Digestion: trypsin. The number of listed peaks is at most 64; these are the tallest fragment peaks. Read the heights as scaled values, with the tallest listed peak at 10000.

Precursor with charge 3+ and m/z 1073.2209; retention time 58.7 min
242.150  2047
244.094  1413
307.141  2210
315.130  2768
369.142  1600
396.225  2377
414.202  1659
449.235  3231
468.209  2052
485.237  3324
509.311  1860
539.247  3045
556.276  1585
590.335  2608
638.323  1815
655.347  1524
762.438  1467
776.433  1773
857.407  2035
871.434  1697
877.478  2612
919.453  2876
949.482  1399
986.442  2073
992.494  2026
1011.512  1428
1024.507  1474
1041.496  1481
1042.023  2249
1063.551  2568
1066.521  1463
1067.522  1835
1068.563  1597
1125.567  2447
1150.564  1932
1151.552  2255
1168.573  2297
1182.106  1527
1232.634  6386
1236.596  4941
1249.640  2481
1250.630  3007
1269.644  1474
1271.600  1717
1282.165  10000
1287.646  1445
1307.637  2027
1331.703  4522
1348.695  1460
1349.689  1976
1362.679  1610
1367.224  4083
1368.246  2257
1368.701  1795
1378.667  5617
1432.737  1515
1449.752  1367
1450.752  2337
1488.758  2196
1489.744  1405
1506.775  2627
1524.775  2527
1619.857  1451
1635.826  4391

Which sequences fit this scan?
AVANEAVVTLDLAEAMLKGDTIDDSLITNSK
Estimated confidence: firm, 99%

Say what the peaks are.
1282.17 [y24^2]; 1232.63 [y23^2]; 1378.67 [y13]; 1331.70 [y25^2]; 1367.22 [y26^2]; 485.24 [b5]; 449.24 [y4]; 539.25 [b6-NH3]; 315.13 [internal-ANE]; 1506.78 [y14]; 877.48 [y8]; 1125.57 [y21^2]; 1450.75 [b15-NH3]; 1488.76 [y28^2]; 468.21 [b5-NH3]; 242.15 [b3]; 992.49 [y9]; 638.32 [b7-NH3]; 414.20 [internal-VANE]; 556.28 [b6]; 1182.11 [y22^2]; 655.35 [b7]; 762.44 [y7]; 1619.86 [y15]; 1011.51 [y19^2]; 244.09 [internal-NE]; 1489.74 [y14-NH3]; 1449.75 [b15-H2O]